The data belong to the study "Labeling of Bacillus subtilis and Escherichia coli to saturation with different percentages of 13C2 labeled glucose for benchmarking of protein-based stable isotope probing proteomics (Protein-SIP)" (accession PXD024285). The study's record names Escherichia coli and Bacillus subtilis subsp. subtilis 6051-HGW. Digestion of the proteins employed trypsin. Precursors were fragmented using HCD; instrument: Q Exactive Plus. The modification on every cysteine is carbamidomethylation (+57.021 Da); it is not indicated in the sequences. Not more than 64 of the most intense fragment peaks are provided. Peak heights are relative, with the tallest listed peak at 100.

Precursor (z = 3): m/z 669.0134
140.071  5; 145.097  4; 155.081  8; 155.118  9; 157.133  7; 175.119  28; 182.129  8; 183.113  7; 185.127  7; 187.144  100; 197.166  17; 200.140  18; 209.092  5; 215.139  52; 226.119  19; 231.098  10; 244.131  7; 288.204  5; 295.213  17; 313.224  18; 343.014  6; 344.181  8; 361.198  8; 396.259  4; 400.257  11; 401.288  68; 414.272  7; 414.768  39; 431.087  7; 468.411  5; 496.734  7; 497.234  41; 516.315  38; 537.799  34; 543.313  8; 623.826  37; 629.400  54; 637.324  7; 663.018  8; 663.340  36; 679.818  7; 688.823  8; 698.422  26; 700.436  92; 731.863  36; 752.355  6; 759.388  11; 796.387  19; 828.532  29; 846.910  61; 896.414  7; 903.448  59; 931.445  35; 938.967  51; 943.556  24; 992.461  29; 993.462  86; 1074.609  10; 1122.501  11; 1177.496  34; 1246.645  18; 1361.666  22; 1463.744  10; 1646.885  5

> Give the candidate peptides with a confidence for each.
KALTETDGDMDKAIDLLR
Confidence in the match: 0.99
Other candidates: none

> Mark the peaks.
- 157.133: int(AL-CO)
- 175.119: y1
- 182.129: b2-H2O
- 183.113: b2-NH3
- 185.127: int(AL)
- 187.144: int(LT-CO)
- 200.140: b2
- 215.139: int(LT)
- 231.098: int(TE)
- 244.131: int(DK)
- 288.204: y2
- 295.213: b3-H2O
- 313.224: b3
- 344.181: int(LTE)
- 396.259: b4-H2O
- 401.288: y3
- 414.272: b4
- 414.768: y7²⁺
- 516.315: y4
- 537.799: y9²⁺
- 543.313: b5
- 623.826: y11²⁺
- 629.400: y5
- 663.018: parent-H2O³⁺
- 663.340: parent-NH3³⁺
- 679.818: b13-H2O²⁺
- 688.823: b13²⁺
- 700.436: y6
- 731.863: y13²⁺
- 759.388: b7
- 796.387: y14²⁺
- 828.532: y7
- 846.910: y15²⁺
- 903.448: y16²⁺
- 931.445: b9
- 938.967: y17²⁺
- 943.556: y8
- 1074.609: y9
- 1177.496: b11
- 1246.645: y11
- 1361.666: y12

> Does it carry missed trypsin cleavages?
2, located after K1 and K12.

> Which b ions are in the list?
b2, b3, b4, b5, b7, b9, b11 and b13.

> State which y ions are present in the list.
y1, y2, y3, y4, y5, y6, y7, y8, y9, y11, y12, y13, y14, y15, y16 and y17.

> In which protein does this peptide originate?
Elongation factor Ts (tsf, P80700, Bacillus subtilis), residues 24 to 41.